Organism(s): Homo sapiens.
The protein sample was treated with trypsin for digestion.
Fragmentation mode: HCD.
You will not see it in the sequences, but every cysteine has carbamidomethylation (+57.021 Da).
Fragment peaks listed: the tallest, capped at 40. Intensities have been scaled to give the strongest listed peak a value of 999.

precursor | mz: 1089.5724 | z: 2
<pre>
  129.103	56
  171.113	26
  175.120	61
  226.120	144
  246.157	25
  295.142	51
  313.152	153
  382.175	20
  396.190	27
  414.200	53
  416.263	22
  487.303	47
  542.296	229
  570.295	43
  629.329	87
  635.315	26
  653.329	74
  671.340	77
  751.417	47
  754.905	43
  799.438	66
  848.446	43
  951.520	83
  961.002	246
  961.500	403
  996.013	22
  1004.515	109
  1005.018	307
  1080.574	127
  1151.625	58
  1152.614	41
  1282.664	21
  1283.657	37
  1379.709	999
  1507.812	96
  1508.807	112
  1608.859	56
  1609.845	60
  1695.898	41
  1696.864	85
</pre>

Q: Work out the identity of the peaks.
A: 175.120 = y1+ +R; 246.157 = y2+ +A; 416.263 = y4+ +AV; 487.303 = y5+ +A; 751.417 = y7+ +TY; 951.520 = y9+ +SI; 1080.574 = y10+ +E; 1151.625 = y11+ +A; 1282.664 = y12+ +M; 1379.709 = y13+ +P; 1507.812 = y14+ +K; 1608.859 = y15+ +T; 1695.898 = y16+ +S; 848.446 = y16++; 961.002 = y18++ +PQ; 1004.515 = y19++ +S; 171.113 = b2+ +AV; 570.295 = b6+; 671.340 = b7+ +T; 799.438 = b8+ +K; 996.013 = y19-NH3++; 653.329 = b7-H2O+; 542.296 = a6+; 226.120 = int(PQ); 295.142 = int(SPQ-H2O); 313.152 = int(SPQ); 414.200 = int(PQST); 961.500 = y18++ isotope; 1508.807 = y14+ isotope

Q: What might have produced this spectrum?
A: {"AVSPQSTKPMAESITYAAVAR": "very high"}

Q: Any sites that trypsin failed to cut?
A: The peptide contains none.